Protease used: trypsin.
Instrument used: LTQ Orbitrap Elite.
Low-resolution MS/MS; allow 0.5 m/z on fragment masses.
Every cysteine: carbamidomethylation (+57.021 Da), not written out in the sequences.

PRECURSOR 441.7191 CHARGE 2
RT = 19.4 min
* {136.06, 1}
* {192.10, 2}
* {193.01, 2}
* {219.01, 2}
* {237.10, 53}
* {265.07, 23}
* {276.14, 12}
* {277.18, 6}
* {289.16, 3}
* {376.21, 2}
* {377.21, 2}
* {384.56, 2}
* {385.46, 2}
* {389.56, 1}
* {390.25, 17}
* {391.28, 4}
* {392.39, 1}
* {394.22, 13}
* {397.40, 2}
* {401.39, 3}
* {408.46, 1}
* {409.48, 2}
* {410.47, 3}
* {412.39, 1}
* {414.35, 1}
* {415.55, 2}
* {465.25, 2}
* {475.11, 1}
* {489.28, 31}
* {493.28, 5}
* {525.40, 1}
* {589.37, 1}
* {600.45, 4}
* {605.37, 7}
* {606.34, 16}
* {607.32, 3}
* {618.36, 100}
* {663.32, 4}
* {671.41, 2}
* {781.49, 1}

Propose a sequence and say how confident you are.
TYEVTNR
Estimated probability: 0.99

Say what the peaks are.
618.36: y5; 237.10: a2; 489.28: y4; 265.07: b2; 390.25: y3; 394.22: b3; 493.28: b4; 600.45: y5-H2O; 289.16: y2; 465.25: a4